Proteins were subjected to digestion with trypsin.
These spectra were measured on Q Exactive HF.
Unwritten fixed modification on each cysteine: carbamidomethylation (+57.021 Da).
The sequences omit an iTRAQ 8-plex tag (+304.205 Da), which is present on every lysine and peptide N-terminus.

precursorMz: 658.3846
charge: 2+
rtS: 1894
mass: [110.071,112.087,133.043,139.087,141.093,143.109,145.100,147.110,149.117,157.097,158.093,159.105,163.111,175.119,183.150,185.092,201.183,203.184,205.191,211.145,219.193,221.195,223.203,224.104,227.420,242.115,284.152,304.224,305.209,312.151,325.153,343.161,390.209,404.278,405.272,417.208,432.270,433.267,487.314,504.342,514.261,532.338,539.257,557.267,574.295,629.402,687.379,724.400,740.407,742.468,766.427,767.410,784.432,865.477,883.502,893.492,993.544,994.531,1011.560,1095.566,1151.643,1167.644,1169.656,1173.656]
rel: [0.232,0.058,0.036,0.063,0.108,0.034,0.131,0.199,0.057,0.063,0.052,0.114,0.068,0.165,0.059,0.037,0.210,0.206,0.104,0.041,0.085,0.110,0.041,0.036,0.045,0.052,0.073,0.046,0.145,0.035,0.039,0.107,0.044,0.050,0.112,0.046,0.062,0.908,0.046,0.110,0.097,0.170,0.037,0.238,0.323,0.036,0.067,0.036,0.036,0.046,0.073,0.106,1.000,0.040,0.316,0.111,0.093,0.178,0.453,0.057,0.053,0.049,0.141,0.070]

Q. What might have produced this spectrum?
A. {"QVPLPSGTGR": "99%"}

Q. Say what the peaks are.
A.
175.119	y1
390.209	y4
574.295	y6
687.379	y7
784.432	y8
883.502	y9
433.267	b1
532.338	b2
158.093	y1-NH3
557.267	y6-NH3
766.427	y8-H2O
767.410	y8-NH3
405.272	a1
504.342	a2
157.097	int. PS-CO
183.150	int. PL-CO
185.092	int. PS
211.145	int. PL
224.104	int. PSG-H2O
242.115	int. PSG
343.161	int. PSGT
112.087	imm(R-NH3)